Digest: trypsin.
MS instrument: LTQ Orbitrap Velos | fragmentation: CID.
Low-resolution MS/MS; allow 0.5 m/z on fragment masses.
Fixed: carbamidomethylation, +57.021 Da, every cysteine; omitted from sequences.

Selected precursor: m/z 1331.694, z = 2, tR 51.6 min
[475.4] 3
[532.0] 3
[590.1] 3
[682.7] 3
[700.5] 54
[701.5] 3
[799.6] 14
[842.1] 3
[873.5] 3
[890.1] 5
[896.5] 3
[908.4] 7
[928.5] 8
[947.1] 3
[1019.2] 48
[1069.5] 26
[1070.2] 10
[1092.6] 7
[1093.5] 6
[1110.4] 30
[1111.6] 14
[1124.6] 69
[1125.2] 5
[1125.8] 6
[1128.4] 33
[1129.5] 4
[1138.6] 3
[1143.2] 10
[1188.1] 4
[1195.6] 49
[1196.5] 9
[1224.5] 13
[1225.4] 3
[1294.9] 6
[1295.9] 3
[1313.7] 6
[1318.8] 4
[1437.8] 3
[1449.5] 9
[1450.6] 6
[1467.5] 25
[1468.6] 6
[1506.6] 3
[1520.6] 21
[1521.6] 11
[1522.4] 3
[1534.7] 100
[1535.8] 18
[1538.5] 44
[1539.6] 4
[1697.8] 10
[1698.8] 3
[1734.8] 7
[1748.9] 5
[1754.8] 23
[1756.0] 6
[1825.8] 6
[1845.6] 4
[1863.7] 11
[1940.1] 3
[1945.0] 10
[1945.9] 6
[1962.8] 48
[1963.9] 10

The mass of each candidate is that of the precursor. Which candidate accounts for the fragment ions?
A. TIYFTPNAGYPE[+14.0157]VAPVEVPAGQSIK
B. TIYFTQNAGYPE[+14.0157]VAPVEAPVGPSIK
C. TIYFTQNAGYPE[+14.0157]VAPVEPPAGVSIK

A fits best.

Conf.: 90%
Matched peaks: 1534.7 -> y15, 1124.6 -> y11, 700.5 -> y7, 1195.6 -> y12, 1019.2 -> y20(2+), 1962.8 -> b18, 1538.5 -> b14, 1128.4 -> b10, 1110.4 -> b10-18, 1069.5 -> y21(2+), 1467.5 -> b13, 1754.8 -> y17, 1520.6 -> b14-18, 1535.8 -> y15 iso1, 1111.6 -> b10-18 iso1, 799.6 -> y8, 1224.5 -> y23(2+), 1863.7 -> b17, 1143.2 -> y22(2+), 1697.8 -> y16, 1945.0 -> b18-18, 1963.9 -> b18 iso1, 1449.5 -> b13-18, 1196.5 -> y12 iso1, 928.5 -> y9, 1734.8 -> b16, 908.4 -> b8, 1468.6 -> b13 iso1, 1756.0 -> y17 iso1, 1825.8 -> y18, 1539.6 -> b14 iso1, 1129.5 -> b10 iso1, 532.0 -> y5, 475.4 -> y4, 1437.8 -> y14, 1940.1 -> y19, 701.5 -> y7 iso1, 1698.8 -> y16 iso1